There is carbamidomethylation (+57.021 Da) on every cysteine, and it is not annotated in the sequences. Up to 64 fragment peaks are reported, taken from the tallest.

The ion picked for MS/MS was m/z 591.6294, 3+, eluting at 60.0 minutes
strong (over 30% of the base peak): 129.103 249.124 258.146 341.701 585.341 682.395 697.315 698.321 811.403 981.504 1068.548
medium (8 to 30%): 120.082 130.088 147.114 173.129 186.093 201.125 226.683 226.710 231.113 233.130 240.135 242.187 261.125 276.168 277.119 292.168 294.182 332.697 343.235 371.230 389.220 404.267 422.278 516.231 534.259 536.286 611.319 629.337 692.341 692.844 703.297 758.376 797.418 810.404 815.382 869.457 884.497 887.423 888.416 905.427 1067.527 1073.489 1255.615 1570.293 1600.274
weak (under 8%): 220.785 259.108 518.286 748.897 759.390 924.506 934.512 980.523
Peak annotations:
147.114	y1 +K
294.182	y2 +F
422.278	y3 +K
585.341	y4 +Y
682.395	y5 +P
341.701	y5^2
797.418	y6 +D
692.341	y11^2
277.119	b2 +EF
905.427	b7
129.103	y1-18
130.088	y1-17
404.267	y3-18
259.108	b2-18
629.337	b5-18
758.376	b6-18
887.423	b7-18
1073.489	b9-18
249.124	a2
389.220	internal-PYK
516.231	internal-KEEE
536.286	internal-PYKF
120.082	imm F
692.844	y11^2 iso1
Proposed sequence: EFLKEEEADPYKFK (99%)
Modifications: none | Chemical formula: C83H121N17O26 | Calculated monoisotopic mass: 1771.8669 Da | Explained intensity: 43% | Bonds covered: 9 of 13 | Protein match: Transcription initiation factor TFIID subunit 3 (TAF3, Q5VWG9) | Residues: 578-591 | Species: Homo sapiens | Measured neutral mass: 1771.866 Da | Order not fixed by the main ion series: E1-F2, K4-E7
Likely co-fragmented peptide: ISGLIYEETR (2+), giving b2 201.125, b3 258.146, y2 276.168, b4 371.230, y5 697.315, y6 810.404

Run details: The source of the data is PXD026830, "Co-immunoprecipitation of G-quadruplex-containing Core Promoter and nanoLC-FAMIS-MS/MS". Taxon: Homo sapiens. The study asks how G-quadruplex structures in core promoter DNA influence transcription by identifying nuclear proteins that bind a biotin-labeled G4-forming core promoter DNA. Pull-downs with HEK293T nuclear extract were done with or without the G4-stabilizing ligand TMPyP4 (20 µM). Sample details: strain: HEK293T; material: nuclear extract; extract: pull-down with biotinylated G4-containing core promoter DNA; treatment: vehicle (DMSO). Enzyme used for proteolysis: trypsin. The spectra come from Orbitrap Exploris 480, and fragmentation was by HCD.